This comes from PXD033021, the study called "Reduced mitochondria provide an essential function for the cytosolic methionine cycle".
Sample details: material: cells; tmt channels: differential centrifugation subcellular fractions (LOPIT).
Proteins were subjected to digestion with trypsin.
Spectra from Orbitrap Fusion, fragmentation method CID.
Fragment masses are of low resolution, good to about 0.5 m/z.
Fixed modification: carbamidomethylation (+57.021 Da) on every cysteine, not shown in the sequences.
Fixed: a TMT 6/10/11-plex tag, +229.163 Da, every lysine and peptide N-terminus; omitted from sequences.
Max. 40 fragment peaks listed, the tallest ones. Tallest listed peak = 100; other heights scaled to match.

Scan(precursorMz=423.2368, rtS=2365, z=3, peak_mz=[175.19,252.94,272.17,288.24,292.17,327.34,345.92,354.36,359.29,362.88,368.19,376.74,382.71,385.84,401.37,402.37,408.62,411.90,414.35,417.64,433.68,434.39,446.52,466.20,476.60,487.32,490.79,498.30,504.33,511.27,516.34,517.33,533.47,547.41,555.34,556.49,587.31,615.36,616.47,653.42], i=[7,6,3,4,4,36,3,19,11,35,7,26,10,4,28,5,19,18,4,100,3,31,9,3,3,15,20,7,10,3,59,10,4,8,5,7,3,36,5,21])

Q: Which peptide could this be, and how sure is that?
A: EQQHDLIR
Confidence: 99%

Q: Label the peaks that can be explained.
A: 417.64: p-18^3; 516.34: y4; 615.36: b3; 327.34: y5^2; 434.39: b5^2; 401.37: y3; 376.74: b4^2; 653.42: y5; 490.79: b6^2; 487.32: b2; 359.29: b1; 517.33: y4+i; 446.52: y7-18^2; 547.41: b7^2; 498.30: y4-18; 175.19: y1; 402.37: y3+i; 616.47: b3+i; 288.24: y2; 587.31: a3

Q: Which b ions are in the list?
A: b1, b2, b3, b4, b5, b6 and b7.